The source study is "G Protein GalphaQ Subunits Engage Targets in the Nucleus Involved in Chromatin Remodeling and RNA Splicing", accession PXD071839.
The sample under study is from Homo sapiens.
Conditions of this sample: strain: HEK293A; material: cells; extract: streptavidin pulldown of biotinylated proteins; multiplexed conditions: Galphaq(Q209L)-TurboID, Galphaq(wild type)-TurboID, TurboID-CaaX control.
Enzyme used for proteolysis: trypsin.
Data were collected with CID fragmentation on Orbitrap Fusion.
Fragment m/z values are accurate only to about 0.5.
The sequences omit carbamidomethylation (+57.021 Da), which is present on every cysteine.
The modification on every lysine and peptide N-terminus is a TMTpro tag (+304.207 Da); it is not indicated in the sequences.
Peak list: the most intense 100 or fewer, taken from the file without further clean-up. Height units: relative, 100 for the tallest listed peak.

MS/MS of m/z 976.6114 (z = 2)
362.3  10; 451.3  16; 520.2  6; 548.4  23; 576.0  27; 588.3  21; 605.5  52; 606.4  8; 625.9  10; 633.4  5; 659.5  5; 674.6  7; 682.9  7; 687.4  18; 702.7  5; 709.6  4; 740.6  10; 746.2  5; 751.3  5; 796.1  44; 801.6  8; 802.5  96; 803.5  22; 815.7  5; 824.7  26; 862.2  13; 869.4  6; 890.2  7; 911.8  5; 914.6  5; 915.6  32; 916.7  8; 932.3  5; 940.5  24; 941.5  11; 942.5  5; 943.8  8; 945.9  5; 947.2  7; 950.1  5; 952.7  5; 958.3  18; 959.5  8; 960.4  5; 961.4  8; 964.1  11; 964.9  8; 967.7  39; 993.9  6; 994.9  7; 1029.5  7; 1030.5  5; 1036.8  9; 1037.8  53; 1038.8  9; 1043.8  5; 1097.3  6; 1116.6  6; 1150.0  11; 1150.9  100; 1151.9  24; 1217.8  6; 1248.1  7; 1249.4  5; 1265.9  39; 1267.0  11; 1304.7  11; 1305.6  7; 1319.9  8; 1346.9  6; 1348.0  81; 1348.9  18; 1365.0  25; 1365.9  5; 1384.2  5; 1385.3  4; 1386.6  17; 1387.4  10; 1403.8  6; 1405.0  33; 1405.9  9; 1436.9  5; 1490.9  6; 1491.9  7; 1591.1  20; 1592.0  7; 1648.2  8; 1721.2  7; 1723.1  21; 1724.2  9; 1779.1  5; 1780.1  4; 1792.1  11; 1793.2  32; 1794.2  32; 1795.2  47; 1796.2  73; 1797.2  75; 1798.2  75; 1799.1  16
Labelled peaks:
ion	m/z
y1	451.3
y2	548.4
y3	605.5
y4	1037.8
y5	1150.9
y5 2+	576.0
y6	1265.9
y6 2+	633.4
y7	1365.0
y7 2+	682.9
y9	1591.1
y9 2+	796.1
b1	362.3
b3	588.3
b4	687.4
b5	802.5
b6	915.6
b7	1348.0
b8	1405.0
y7-H2O	1346.9
a4	659.5
a7	1319.9
precursor-H2O 2+	967.7
y3 isotope	606.4
b5 isotope	803.5
b6 isotope	916.7
y4 isotope	1038.8
y5 isotope	1151.9
y6 isotope	1267.0
b7 isotope	1348.9
y7 isotope	1365.9
b8 isotope	1405.9
y9 isotope	1592.0
Assignment: GPEVDIKGPK - about even or GPEVDLKGPK - about even
Precursor neutral mass: 1951.208 Da